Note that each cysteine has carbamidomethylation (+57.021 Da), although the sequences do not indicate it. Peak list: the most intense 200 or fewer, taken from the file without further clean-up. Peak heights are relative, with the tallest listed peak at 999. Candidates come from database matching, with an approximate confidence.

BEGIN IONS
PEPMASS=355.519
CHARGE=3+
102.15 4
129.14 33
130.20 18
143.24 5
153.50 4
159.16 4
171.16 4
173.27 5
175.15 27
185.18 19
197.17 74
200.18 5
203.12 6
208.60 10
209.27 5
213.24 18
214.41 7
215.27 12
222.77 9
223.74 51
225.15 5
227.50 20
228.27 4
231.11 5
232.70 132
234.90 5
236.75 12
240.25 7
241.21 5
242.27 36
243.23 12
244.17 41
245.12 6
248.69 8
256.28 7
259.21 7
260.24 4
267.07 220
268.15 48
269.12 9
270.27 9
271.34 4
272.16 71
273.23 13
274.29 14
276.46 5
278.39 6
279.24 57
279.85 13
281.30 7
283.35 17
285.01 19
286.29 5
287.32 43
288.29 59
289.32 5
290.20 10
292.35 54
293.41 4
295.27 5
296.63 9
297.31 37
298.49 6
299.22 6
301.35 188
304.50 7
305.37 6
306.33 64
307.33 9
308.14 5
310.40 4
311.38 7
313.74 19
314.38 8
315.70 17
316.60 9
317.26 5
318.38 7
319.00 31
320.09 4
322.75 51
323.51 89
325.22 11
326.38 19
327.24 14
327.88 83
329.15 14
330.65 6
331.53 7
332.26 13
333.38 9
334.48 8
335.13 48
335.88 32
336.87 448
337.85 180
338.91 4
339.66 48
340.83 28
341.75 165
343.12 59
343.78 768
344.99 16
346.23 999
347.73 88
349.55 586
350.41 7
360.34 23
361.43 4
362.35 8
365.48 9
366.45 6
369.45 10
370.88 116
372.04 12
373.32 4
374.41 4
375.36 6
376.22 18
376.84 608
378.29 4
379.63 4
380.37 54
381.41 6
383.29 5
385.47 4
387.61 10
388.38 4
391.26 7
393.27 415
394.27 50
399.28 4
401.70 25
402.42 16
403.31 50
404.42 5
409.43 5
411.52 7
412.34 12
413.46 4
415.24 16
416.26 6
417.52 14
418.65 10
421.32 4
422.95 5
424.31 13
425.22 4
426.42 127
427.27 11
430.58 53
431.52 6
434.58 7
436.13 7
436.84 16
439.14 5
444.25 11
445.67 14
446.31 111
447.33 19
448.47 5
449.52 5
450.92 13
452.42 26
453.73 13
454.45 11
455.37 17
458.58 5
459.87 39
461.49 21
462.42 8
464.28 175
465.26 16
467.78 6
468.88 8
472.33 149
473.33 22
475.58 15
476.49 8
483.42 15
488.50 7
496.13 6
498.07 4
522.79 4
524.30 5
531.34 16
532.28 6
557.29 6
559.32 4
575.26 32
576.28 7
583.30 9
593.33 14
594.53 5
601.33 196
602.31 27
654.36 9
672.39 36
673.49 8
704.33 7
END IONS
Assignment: KITEEASMR
Estimated confidence: very strong, 99%
Modifications: none | Monoisotopic mass: 1063.5332 Da | Explained intensity: 34% | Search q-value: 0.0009 | Observed mass: 1063.535 Da
Assignments: 175.15 (y1), 306.33 (y2), 393.27 (y3), 197.17 (y3++), 464.28 (y4), 232.70 (y4++), 297.31 (y5++), 242.27 (b2), 472.33 (b4), 601.33 (b5), 301.35 (b5++), 672.39 (b6), 336.87 (b6++), 380.37 (b7++), 575.26 (y5-H2O), 327.88 (b6-H2O++), 349.55 (parent-H2O+++), 394.27 (y3 M+1), 465.26 (y4 M+1), 473.33 (b4 M+1), 576.28 (y5-H2O M+1), 602.31 (b5 M+1), 673.49 (b6 M+1)

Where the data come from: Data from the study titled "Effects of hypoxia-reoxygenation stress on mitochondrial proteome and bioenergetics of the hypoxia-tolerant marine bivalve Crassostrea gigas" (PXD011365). The analysed material came from Magallana gigas. The sample: material: gill mitochondria; extract: phosphoprotein-enriched mitochondrial proteins. Protein cleavage by trypsin. Low-resolution MS/MS; allow 0.5 m/z on fragment masses.